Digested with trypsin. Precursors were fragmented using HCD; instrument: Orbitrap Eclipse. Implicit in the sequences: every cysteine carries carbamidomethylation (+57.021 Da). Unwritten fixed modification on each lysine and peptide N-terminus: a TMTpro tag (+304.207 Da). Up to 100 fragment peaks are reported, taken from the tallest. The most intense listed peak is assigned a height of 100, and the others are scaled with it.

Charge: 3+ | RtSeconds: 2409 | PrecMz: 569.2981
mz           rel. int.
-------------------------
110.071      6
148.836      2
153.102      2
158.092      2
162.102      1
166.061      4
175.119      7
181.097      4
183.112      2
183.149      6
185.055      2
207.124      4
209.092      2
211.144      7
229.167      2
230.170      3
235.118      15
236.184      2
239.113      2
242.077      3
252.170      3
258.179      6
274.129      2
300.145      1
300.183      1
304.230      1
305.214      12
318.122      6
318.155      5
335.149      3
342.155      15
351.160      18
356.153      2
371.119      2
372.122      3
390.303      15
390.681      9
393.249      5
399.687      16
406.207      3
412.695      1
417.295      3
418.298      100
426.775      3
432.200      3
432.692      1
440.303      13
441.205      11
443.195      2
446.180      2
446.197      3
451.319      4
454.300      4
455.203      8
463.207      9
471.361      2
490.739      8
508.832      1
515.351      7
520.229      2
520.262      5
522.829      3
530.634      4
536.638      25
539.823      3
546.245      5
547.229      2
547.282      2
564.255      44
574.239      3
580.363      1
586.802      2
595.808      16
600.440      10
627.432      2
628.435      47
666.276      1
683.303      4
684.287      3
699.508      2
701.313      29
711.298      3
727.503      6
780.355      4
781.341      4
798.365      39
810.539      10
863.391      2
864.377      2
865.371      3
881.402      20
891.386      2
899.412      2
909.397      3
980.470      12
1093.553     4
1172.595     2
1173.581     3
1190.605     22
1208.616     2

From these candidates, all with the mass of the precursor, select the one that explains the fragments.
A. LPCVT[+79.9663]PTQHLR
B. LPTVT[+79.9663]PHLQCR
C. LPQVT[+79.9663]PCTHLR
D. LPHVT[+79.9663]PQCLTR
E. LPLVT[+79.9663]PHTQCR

E, LPLVT[+79.9663]PHTQCR.

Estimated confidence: firm
Fragment ions: 110.071 is immonium H | 158.092 is y1-17 | 175.119 is y1 | 183.149 is int PL-28 | 207.124 is int PH-28 | 211.144 is int PL | 235.118 is int PH | 239.113 is int HT | 305.214 is intact tag | 318.122 is y2-17 | 335.149 is y2 | 342.155 is y5-18^2 | 351.160 is y5^2 | 390.303 is a1 | 390.681 is y6-18^2 | 399.687 is y6^2 | 418.298 is b1 | 441.205 is y7-98^2 | 446.180 is y3-17 | 463.207 is y3 | 490.739 is y8-98^2 | 515.351 is b2 | 522.829 is b7-98^2 | 536.638 is parent-98^3 | 546.245 is y4-18 | 547.229 is y4-17 | 547.282 is y9-98^2 | 564.255 is y4 | 595.808 is y10-98^2 | 600.440 is a3 | 628.435 is b3 | 683.303 is y5-18 | 684.287 is y5-17 | 699.508 is a4 | 701.313 is y5 | 727.503 is b4 | 780.355 is y6-18 | 781.341 is y6-17 | 798.365 is y6 | 810.539 is b5-98 | 881.402 is y7-98 | 980.470 is y8-98 | 1093.553 is y9-98 | 1190.605 is y10-98